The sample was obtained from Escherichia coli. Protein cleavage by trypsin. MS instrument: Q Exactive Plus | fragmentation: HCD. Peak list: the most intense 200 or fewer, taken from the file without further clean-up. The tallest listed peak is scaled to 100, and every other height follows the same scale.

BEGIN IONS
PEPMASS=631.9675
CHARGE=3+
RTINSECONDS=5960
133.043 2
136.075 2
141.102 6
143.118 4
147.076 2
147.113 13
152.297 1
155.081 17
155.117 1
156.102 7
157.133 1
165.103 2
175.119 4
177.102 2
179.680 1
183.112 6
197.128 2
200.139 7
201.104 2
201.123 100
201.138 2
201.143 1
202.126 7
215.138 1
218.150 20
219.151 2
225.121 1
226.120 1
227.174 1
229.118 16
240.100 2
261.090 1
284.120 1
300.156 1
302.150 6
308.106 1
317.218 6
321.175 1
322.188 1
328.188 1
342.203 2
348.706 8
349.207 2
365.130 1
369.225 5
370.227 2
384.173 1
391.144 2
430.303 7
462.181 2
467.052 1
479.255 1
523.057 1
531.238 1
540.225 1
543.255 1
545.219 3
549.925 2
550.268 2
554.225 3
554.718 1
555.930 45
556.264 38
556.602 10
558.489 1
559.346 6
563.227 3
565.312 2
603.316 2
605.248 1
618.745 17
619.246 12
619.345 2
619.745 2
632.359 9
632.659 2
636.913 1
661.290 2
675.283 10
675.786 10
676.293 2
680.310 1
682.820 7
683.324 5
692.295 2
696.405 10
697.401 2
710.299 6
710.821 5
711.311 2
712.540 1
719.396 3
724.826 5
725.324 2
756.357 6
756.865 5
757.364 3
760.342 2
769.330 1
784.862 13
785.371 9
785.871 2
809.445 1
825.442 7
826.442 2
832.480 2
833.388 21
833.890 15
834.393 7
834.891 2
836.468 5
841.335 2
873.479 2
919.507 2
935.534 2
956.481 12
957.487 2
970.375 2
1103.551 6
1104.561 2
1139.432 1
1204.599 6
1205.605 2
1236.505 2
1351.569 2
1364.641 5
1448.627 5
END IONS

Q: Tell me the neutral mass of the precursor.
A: Neutral mass: 1892.881 Da; formula: (m/z − 1.00728) × 3.

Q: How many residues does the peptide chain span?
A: Residues: 16.

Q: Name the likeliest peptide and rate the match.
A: {"DIPGFC(cam)TFMEHELVAK": "99%"}

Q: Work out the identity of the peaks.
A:
- 201.12: a2+
- 555.93: y14+++
- 556.26: y14+++ iso1
- 833.39: y14++
- 218.15: y2+
- 155.08: internal PG
- 229.12: b2+
- 833.89: y14++ iso1
- 147.11: y1+
- 784.86: y13++
- 956.48: y8+
- 696.41: y6+
- 556.60: y14+++ iso2
- 785.37: y13++ iso1
- 348.71: y6++
- 202.13: a2+ iso1
- 682.82: y11++
- 834.39: y14++ iso2
- 825.44: y7+
- 430.30: y4+
- 200.14: y2-H2O+
- 559.35: y5+
- 317.22: y3+
- 756.36: y12++
- 1204.60: y10+
- 302.15: internal PGF
- 710.30: internal PGFC(cam)TF
- 1103.55: y9+
- 1364.64: y11+
- 756.87: y12++ iso1
- 683.32: y11++ iso1
- 563.23: internal PGFC(cam)T
- 545.22: internal FMEH
- 757.36: y12++ iso2
- 957.49: y8+ iso1
- 826.44: y7+ iso1
- 785.87: y13++ iso2
- 1205.61: y10+ iso1
- 462.18: internal PGFC(cam)
- 834.89: y14++ iso3
- 342.20: internal ELV
- 219.15: y2+ iso1
- 133.04: imm. C(cam)
- 1104.56: y9+ iso1
- 349.21: y6++ iso1
- 365.13: internal GFC(cam)
- 261.09: internal ME
- 308.11: internal FC(cam)